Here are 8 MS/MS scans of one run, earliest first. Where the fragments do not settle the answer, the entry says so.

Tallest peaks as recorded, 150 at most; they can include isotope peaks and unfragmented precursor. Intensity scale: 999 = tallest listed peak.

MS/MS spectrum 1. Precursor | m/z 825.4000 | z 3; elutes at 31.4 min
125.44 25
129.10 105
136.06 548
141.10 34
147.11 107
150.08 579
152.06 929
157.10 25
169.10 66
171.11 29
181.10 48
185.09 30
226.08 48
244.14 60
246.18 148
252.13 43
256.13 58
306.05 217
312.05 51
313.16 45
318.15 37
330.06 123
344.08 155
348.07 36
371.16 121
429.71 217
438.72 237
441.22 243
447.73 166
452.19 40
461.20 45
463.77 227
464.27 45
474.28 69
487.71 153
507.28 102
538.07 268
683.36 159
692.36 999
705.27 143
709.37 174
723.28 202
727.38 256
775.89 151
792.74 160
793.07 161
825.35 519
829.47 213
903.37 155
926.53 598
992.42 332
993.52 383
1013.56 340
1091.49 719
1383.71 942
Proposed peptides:
#1 RSS(+79.97)QPSPTAVPASDSPPTKQEVK | 90%
#2 RS(+79.97)SQPSPTAVPASDSPPTKQEVK | 5%
Positional isomers that this scan does not fully resolve.
Modified residues: phosphorylation on S3 | Intensity explained: 56% | Organism: Homo sapiens | Neutral mass: 2473.178 Da | Order not fixed by the main ion series: R1-S2, S3-S6, P7-T8, P11-D14, P17-E21
Labelled peaks for the leading candidate: 692.36 y13^2 | 1383.71 y13 | 1091.49 b10 | 926.53 y8 | 1013.56 y9 | 992.42 b9 | 441.22 b4-H3PO4 | 463.77 y8^2 | 829.47 y7 | 723.28 b6 | 447.73 b9-H3PO4^2 | 793.07 prec-H3PO4^3 M+1 | 792.74 prec-H3PO4^3 | 903.37 b8-H2O | 487.71 b9-H2O^2 | 246.18 y2 | 705.27 b6-H2O | 371.16 internal PASD | 147.11 y1 | 129.10 y1-H2O | 507.28 y9^2 | 169.10 internal PA | 244.14 b2 | 256.13 internal PAS | 461.20 b8^2 | 313.16 b3-H3PO4 | 464.27 y8^2 M+1 | 452.19 b8-H2O^2 | 141.10 internal PA-CO | 185.09 internal PS | 171.11 internal AV | 157.10 internal PS-CO

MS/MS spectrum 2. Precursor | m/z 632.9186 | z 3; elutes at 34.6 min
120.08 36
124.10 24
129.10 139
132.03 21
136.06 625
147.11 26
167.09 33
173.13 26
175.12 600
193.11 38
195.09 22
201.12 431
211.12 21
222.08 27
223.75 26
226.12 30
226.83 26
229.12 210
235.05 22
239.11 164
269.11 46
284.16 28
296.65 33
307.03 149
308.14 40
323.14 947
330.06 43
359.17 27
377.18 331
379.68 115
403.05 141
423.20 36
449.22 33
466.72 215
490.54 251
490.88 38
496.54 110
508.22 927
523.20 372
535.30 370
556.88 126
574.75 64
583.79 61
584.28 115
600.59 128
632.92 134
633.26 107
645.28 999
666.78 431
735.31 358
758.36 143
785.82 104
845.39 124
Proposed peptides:
#1 DLTHS(+79.97)DSESSLHMSDR | 95%
Modified residues: phosphorylation on S5 | Intensity explained: 71% | Organism: Homo sapiens | Neutral mass: 1895.734 Da | Order not fixed by the main ion series: D1-L2, H4-D6, S7-E8, S14-D15
Labelled peaks: 645.28 y5 | 323.14 y5^2 | 508.22 y4 | 175.12 y1 | 201.12 a2 | 666.78 y12-H3PO4^2 | 523.20 y13^3 | 735.31 y13-H3PO4^2 | 377.18 y3 | 466.72 y8^2 | 229.12 b2 | 239.11 internal TH | 758.36 y6 | 632.92 prec^3 | 556.88 y14^3 | 845.39 y7 | 379.68 y6^2 | 785.82 y14-H3PO4^2 | 574.75 y10^2 | 269.11 internal HM | 423.20 y7^2 | 359.17 y3-H2O | 211.12 internal TH-CO

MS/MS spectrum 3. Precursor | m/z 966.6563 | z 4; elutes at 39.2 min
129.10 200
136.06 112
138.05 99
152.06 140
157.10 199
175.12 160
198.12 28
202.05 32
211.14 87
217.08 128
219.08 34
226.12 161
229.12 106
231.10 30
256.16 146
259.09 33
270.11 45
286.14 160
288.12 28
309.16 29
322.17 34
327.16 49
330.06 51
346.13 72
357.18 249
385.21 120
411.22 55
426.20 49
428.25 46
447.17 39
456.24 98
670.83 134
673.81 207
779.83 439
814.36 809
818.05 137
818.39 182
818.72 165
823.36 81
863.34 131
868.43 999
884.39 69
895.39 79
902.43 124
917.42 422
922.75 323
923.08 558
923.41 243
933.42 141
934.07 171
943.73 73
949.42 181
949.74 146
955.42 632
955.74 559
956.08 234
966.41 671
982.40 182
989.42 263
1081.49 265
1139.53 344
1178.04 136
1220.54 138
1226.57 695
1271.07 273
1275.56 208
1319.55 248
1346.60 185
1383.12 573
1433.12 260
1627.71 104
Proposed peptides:
#1 VGVEASEET(+79.97)PQTSSSSARPGTPS(+79.97)DHQSQEASQFER | 20%
#2 VGVEAS(+79.97)EETPQTSSSSARPGTPS(+79.97)DHQSQEASQFER | 15%
#3 VGVEASEETPQTSSSSARPGT(+79.97)PS(+79.97)DHQSQEASQFER | 5%
#4 VGVEASEETPQTS(+79.97)SSSARPGTPS(+79.97)DHQSQEASQFER | 5%
Positional isomers that this scan does not fully resolve.
Neutral mass: 3862.596 Da
Labelled peaks for the leading candidate: 814.36 y14-H3PO4^2 | 1081.49 y9 | 1433.12 y26-NH3^2 | 673.81 y11^2 | 129.10 a2 | 157.10 b2 | 1346.60 y11 | 226.12 y3^2 | 175.12 y1 | 286.14 internal GVE | 256.16 b3 | 863.34 y14^2 | 385.21 b4 | 1627.71 y14-H3PO4 | 456.24 b5 | 884.39 b9-H3PO4 | 327.16 internal PQT | 428.25 a5 | 270.11 internal EAS-H2O | 309.16 internal PQT-H2O | 288.12 internal EAS

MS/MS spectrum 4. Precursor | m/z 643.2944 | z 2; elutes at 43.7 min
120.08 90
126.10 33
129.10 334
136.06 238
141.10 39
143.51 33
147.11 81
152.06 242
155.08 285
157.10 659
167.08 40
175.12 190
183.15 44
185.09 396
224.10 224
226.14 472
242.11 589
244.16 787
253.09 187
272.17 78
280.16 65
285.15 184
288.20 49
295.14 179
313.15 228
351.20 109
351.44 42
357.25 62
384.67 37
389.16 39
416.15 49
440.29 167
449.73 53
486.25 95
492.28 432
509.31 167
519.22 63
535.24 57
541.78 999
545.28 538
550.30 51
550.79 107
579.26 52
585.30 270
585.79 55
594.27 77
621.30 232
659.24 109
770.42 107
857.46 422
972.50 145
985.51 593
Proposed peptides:
#1 SPGASNFST(+79.97)LPK | 45%
#2 SPGAS(+79.97)NFSTLPK | 40%
#3 SPGASNFS(+79.97)TLPK | 15%
Positional isomers that this scan does not fully resolve.
Organism: Homo sapiens | Neutral mass: 1284.574 Da
Labelled peaks for the leading candidate: 244.16 y2 | 157.10 a2 | 242.11 b3 | 185.09 b2 | 129.10 y1-H2O | 313.15 b4 | 224.10 b3-H2O | 285.15 a4 | 295.14 b4-H2O | 440.29 y4-H3PO4 | 550.79 y11-H3PO4^2 | 120.08 immonium F | 147.11 y1 | 357.25 y3 | 167.08 b2-H2O

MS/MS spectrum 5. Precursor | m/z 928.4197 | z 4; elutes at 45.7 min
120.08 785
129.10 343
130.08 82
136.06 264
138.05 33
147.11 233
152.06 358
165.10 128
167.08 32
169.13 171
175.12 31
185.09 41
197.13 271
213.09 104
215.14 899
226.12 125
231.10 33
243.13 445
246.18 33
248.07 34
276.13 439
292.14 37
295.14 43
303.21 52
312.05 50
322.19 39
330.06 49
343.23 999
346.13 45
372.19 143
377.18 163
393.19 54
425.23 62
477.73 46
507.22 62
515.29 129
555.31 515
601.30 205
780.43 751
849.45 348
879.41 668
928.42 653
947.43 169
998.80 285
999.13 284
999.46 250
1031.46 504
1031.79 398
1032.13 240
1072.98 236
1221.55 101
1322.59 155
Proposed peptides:
#1 ELFQTPGHTEESMTDDKITEVSC(+57.02)KS(+79.97)PQPDPVK | 90%
Modified residues: carbamidomethylation on C23 and phosphorylation on S25 | Intensity explained: 76% | Organism: Homo sapiens | Neutral mass: 3709.650 Da | Order not fixed by the main ion series: E1-L2, F3-T5, P6-E11, S12-V21, S22-K24, P26-Q27, P28-D29
Labelled peaks: 343.23 y3 | 215.14 a2 | 120.08 immonium F | 780.43 y7 | 928.42 prec^4 | 555.31 y5 | 1031.46 y27^3 | 243.13 b2 | 276.13 internal FQ | 1031.79 y27^3 M+1 | 849.45 y8-H3PO4 | 129.10 y1-H2O | 197.13 internal PV | 1032.13 y27^3 M+2 | 147.11 y1 | 601.30 b5-H2O | 169.13 internal PV-CO | 947.43 y8 | 377.18 internal FQT | 1322.59 y11 | 372.19 b3-H2O | 226.12 internal PQ | 213.09 internal PD | 1221.55 y21^2 | 130.08 y1-NH3 | 425.23 y8-H3PO4^2 | 393.19 internal TPGH | 346.13 internal EES | 185.09 internal PD-CO | 292.14 internal PGH | 248.07 internal SC(+57.02) | 246.18 y2

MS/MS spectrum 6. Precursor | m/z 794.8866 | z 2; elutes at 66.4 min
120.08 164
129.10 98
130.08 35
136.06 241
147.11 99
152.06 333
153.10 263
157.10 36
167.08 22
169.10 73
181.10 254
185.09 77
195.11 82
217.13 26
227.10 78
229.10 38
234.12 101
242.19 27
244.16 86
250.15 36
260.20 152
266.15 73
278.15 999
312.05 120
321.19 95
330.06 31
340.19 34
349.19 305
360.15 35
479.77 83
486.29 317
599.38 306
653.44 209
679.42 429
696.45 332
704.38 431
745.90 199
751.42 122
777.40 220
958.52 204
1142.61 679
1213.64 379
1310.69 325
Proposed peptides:
#1 T(+79.97)PPAPSPFDLPELK | 99%
Modified residues: phosphorylation on T1 | Intensity explained: 67% | Organism: Homo sapiens | Neutral mass: 1587.759 Da | Order not fixed by the main ion series: P5-S6, P7-D9, P11-E12
Labelled peaks: 278.15 b3-H3PO4 | 1142.61 y10 | 704.38 y13^2 | 1213.64 y11 | 1310.69 y12 | 486.29 y4 | 599.38 y5 | 349.19 b4-H3PO4 | 181.10 b2-H3PO4 | 958.52 y8 | 745.90 prec-H3PO4^2 | 120.08 immonium F | 260.20 y2 | 147.11 y1 | 129.10 y1-H2O | 479.77 y8^2 | 195.11 internal PP | 227.10 internal PE | 185.09 internal PS | 169.10 internal PA | 266.15 internal PPA | 157.10 internal PS-CO | 130.08 y1-NH3 | 360.15 internal PFD | 340.19 internal LPE | 242.19 y2-H2O | 167.08 internal PS-H2O

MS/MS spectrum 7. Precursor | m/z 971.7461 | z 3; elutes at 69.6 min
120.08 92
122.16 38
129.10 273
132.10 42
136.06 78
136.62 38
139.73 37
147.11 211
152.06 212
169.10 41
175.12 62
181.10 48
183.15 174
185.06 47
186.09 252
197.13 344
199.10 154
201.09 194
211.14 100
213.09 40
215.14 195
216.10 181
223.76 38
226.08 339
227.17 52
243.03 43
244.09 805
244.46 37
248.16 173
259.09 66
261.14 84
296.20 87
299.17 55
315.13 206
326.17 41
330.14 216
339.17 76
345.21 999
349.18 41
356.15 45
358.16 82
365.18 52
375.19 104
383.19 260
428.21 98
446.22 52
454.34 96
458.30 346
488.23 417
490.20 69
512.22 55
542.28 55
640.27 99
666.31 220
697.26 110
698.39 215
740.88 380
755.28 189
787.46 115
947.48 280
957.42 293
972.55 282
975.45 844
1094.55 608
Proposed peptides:
#1 KIIVT(+79.97)DS(+79.97)DDDDDDVIFC(+57.02)SEILPTK | 90%
Modified residues: phosphorylation on T5, phosphorylation on S7 and carbamidomethylation on C17 | Intensity explained: 31% | Organism: Homo sapiens | Neutral mass: 2912.216 Da | Order not fixed by the main ion series: K1-V4, T5-I15, S18-I20
Labelled peaks: 345.21 y3 | 1094.55 y9 | 458.30 y4 | 947.48 y8 | 129.10 y1-H2O | 147.11 y1 | 755.28 b13-H3PO4^2 | 248.16 y2 | 787.46 y7 | 640.27 b11-H3PO4^2 | 454.34 b4 | 120.08 immonium F | 490.20 internal C(+57.02)SEI

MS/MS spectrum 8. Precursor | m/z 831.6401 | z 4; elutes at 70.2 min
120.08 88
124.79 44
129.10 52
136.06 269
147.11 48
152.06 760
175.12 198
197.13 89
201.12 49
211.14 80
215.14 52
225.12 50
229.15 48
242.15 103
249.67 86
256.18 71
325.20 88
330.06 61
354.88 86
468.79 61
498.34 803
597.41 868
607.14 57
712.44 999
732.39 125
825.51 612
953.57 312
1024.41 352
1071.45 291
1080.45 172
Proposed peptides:
#1 RVS(+79.97)S(+79.97)SSELDLPSGDHC(+57.02)EAGLLQLDVPLLR | 15%
#2 RVS(+79.97)SS(+79.97)SELDLPSGDHC(+57.02)EAGLLQLDVPLLR | 15%
#3 RVS(+79.97)SSS(+79.97)ELDLPSGDHC(+57.02)EAGLLQLDVPLLR | 15%
#4 RVSS(+79.97)SS(+79.97)ELDLPSGDHC(+57.02)EAGLLQLDVPLLR | 10%
Positional isomers that this scan does not fully resolve.
Neutral mass: 3322.531 Da
Labelled peaks for the leading candidate: 712.44 y6 | 597.41 y5 | 498.34 y4 | 825.51 y7 | 953.57 y8 | 175.12 y1 | 1080.45 b20-H3PO4^2 | 242.15 internal LQ | 197.13 internal VP | 325.20 b3-H3PO4 | 120.08 b2-NH3^2 | 249.67 y4^2 | 211.14 internal LP | 256.18 b2

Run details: In terms of species, the sample is from Homo sapiens. Recorded for this sample: material: cancer cell line. Proteins were subjected to digestion with trypsin. Analysis was carried out on Q Exactive Plus.